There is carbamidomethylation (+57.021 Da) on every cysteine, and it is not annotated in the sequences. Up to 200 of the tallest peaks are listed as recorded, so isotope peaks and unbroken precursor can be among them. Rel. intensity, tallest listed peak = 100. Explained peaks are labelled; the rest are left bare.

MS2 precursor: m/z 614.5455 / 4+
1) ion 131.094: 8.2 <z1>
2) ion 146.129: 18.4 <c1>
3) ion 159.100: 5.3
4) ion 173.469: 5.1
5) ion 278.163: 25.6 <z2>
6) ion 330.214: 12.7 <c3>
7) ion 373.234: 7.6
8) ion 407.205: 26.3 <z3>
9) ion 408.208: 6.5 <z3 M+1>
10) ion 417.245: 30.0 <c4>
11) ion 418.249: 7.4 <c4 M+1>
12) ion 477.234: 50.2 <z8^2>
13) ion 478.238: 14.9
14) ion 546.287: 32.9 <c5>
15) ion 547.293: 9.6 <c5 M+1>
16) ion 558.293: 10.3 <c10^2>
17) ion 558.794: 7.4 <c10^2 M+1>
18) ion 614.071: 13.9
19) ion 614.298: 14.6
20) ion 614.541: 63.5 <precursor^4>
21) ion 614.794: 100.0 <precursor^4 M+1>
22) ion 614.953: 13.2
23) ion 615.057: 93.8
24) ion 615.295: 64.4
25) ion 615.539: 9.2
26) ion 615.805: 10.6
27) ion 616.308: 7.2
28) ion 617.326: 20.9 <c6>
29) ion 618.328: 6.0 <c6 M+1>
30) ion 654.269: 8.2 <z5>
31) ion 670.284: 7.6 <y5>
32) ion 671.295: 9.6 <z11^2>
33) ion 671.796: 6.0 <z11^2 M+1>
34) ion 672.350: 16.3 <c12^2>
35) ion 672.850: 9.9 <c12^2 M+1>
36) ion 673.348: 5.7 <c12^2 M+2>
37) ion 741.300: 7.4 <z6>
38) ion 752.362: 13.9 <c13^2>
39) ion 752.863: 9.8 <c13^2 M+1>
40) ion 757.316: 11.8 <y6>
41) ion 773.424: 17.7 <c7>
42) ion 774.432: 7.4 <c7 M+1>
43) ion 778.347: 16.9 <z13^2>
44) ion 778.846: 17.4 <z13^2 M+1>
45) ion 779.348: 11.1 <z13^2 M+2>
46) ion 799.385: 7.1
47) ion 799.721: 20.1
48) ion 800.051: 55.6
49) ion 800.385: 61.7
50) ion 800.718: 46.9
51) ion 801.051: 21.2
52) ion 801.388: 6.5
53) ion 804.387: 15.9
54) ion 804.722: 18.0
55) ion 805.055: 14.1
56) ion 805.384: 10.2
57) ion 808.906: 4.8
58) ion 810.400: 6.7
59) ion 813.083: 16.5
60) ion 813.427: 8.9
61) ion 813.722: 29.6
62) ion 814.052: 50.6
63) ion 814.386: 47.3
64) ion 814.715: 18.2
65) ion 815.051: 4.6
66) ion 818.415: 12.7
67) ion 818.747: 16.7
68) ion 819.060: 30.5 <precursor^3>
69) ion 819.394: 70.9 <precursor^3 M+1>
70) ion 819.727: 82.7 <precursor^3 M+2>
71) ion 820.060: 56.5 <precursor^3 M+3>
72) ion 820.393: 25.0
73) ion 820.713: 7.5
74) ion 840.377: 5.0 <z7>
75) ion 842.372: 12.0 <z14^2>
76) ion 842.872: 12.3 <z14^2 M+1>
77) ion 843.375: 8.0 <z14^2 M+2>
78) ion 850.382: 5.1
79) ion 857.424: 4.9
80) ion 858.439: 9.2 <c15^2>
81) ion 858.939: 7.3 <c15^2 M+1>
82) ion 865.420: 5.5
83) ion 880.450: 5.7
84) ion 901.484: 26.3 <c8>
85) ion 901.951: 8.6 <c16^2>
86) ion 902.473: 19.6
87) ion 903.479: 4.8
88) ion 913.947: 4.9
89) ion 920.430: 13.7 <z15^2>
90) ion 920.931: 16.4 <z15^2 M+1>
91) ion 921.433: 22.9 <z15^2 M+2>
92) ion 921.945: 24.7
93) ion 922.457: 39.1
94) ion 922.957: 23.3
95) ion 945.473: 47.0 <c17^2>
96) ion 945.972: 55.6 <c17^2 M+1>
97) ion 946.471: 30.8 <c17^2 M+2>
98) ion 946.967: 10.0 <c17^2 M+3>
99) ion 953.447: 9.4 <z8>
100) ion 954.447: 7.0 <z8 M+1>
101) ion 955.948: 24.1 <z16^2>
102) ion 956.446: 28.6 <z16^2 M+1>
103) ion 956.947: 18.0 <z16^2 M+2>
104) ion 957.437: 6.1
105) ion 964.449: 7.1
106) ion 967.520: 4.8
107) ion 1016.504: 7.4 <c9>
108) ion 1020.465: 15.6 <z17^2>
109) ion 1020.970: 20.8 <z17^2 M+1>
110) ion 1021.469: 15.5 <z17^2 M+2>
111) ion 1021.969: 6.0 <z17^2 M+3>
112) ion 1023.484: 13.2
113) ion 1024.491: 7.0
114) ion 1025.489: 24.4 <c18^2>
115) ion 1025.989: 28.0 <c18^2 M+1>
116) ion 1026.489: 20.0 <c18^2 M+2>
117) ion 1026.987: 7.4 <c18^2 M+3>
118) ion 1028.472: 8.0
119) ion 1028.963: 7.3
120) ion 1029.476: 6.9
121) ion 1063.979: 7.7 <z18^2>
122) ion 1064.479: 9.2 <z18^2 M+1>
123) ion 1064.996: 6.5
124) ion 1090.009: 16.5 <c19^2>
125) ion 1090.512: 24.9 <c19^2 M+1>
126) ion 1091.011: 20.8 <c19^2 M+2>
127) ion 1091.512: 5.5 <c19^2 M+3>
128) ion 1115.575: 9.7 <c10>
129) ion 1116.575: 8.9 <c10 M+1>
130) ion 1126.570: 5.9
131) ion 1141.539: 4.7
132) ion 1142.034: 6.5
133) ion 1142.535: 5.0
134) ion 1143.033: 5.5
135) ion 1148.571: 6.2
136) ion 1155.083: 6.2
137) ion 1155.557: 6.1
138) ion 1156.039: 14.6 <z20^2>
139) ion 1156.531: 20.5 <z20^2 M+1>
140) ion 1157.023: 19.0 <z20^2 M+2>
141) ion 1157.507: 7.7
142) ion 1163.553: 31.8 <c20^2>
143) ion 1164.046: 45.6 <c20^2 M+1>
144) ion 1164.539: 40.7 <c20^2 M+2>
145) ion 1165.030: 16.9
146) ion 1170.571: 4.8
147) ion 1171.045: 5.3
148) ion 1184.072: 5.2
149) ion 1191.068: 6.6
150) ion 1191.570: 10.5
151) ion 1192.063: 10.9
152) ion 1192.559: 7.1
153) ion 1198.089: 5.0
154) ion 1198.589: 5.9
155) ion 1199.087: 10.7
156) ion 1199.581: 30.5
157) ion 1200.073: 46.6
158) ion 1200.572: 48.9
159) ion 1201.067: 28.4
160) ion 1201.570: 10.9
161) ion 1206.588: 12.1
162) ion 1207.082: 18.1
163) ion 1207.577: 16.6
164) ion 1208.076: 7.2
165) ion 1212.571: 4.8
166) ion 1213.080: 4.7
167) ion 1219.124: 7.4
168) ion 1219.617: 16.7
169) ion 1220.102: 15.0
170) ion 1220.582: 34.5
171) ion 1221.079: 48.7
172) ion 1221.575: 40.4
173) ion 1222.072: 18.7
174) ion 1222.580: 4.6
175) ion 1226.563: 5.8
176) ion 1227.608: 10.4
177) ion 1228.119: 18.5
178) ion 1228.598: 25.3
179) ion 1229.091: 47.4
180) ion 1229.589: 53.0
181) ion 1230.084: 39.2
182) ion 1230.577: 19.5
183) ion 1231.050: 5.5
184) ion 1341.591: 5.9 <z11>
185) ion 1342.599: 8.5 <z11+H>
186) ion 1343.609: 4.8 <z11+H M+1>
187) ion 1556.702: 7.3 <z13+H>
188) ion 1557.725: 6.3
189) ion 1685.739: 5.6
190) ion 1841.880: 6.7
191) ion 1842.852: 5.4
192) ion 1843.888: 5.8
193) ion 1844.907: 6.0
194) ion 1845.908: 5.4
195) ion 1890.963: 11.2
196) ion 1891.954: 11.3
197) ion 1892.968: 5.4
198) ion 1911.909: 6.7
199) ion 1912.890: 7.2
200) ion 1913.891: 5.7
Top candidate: KSPSEARQDVDLCLVSSCEFK
Conf.: near certain
PTMs: only the fixed ones
Chemical formula: C102H167N29O37S2
Intensity explained: 47%
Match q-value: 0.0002
Source protein: Microtubule-associated protein 1B (Map1b, P14873)
Order not fixed by the main ion series: S2-P3, D11-L12

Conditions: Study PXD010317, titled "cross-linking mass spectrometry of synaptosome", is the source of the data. Sample origin: Mus musculus. Recorded for this sample: run type: fraction series; strain: C57BL/6; material: hippocampus; extract: synaptosome fraction; treatment: DSSO cross-linking; fraction: SCX fraction 19. Proteins were digested with trypsin. Setup: LTQ Orbitrap Elite, ETD.